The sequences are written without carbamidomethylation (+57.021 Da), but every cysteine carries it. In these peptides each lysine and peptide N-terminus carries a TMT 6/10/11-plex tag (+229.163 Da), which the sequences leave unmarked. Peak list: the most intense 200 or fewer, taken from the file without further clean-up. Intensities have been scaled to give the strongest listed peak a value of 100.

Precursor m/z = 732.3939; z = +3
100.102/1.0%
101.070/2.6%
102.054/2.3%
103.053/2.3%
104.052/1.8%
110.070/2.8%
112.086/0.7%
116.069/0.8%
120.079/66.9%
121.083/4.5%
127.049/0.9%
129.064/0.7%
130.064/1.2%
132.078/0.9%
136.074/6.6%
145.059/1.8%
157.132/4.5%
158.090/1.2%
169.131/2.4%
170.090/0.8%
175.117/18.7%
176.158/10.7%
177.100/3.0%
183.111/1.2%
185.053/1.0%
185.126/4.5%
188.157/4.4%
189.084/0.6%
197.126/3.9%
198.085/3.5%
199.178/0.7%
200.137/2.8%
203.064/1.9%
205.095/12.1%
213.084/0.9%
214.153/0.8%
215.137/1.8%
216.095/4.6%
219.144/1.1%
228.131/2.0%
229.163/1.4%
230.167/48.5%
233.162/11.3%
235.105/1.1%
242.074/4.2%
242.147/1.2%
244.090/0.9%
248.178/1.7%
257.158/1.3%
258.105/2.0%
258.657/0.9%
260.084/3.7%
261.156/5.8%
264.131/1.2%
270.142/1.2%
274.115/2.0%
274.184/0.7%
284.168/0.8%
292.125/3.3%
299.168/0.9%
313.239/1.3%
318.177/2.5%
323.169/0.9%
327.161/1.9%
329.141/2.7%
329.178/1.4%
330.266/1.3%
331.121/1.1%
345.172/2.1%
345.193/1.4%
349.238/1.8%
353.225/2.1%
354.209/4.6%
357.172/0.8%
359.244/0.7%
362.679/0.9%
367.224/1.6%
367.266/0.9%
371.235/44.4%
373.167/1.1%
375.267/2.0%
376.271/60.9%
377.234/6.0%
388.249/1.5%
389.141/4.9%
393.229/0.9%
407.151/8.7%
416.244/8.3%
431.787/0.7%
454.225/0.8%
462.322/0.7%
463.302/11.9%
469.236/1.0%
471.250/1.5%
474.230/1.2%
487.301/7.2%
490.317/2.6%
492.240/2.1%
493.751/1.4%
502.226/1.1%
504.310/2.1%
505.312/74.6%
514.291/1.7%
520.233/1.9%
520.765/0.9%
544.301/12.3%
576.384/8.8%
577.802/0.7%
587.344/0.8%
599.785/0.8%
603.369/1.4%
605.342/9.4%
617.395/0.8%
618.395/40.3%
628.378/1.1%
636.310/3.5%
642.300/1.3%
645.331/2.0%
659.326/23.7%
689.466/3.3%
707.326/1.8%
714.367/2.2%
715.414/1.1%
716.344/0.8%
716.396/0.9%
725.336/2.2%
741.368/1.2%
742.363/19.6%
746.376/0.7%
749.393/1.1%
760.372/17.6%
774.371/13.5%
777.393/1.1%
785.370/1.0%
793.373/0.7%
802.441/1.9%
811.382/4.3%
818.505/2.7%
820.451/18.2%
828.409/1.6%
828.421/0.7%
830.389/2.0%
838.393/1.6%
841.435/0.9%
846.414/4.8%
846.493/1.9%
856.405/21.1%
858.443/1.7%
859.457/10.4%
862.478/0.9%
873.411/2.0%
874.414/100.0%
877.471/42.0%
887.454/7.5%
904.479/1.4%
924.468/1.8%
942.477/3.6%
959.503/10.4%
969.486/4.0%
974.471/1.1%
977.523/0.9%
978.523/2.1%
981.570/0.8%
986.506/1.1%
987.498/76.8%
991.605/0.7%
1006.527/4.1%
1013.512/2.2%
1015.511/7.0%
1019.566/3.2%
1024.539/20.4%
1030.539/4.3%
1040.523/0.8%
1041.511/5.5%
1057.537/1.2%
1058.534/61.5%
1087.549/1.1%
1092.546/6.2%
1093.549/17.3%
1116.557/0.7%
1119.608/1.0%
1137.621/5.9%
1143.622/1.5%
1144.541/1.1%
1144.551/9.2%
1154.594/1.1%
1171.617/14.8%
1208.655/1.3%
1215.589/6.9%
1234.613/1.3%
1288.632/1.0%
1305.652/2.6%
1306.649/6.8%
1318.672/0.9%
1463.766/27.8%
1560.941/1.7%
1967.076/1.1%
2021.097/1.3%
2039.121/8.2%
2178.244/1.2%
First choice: WQDTNLALFGSDIEK
Certainty: confident, 99%
Other possibilities: none found
Modified residues: only the fixed ones; Calculated monoisotopic mass: 2194.1676 Da; Explained intensity: 69%; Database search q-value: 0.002; Protein match: Gelsolin-like domain-containing protein (NEMVEDRAFT_v1g177729, A7RGU9); Protein's organism: Nematostella vectensis; Precursor neutral mass: 2194.160 Da; Residues whose order the peaks leave open: S11-D12
What each peak is: 874.414 is b5, 987.498 is b6, 505.312 is y2, 120.079 is imm(F), 1058.534 is b7, 376.271 is y1, 230.167 is tag ion, 877.471 is y6, 618.395 is y3, 659.326 is b3, 856.405 is b5-H2O, 1024.539 is y7, 742.363 is b4-H2O, 820.451 is y5, 760.372 is b4, 1171.617 is b8, 544.301 is b2, 205.095 is internal-FG, 233.162 is internal-LF-CO, 959.503 is a6, 859.457 is y6-H2O, 407.151 is internal-FGSD, 416.244 is b1, 487.301 is y2-H2O, 1137.621 is y8, 261.156 is internal-LF, 1041.511 is b7-NH3, 846.414 is a5, 216.095 is internal-TN, 157.132 is internal-LA-CO, 185.126 is internal-LA, 121.083 is imm(F) M+1, 1030.539 is a7, 242.074 is internal-GSD-H2O, 1006.527 is y7-H2O, 969.486 is b6-H2O, 260.084 is internal-GSD, 198.085 is internal-TN-H2O, 292.125 is internal-FGS, 177.100 is internal-FG-CO, 200.137 is internal-NL-CO, 101.070 is imm(Q), 318.177 is internal-LFG, 102.054 is imm(E), 274.115 is internal-FGS-H2O, 228.131 is internal-NL, 802.441 is y5-H2O, 203.064 is internal-SD, 145.059 is internal-GS, 1143.622 is a8, 388.249 is a1, 329.178 is internal-TNL, 1208.655 is y9, 642.300 is b3-NH3, 715.414 is y4-H2O, 1154.594 is b8-NH3, 373.167 is internal-GSDI, 331.121 is internal-DTN, 185.053 is internal-SD-H2O, 1119.608 is y8-H2O, 1318.672 is b9, 244.090 is internal-QD, 299.168 is internal-NLA, 716.396 is y4-NH3, 127.049 is internal-GS-H2O, 1040.523 is b7-H2O, 359.244 is y1-NH3

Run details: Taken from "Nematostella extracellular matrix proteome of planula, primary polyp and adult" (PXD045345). The sample was prepared from Nematostella vectensis. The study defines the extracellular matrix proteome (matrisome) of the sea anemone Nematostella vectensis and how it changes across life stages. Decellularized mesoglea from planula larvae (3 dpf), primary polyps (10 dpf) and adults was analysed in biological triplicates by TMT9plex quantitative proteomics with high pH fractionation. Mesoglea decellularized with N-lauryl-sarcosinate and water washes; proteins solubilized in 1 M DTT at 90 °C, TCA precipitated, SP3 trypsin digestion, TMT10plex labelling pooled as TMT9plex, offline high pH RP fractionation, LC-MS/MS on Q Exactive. Recorded for this sample: material: decellularized mesoglea (extracellular matrix). The digesting enzyme was trypsin. MS/MS acquired on Q Exactive.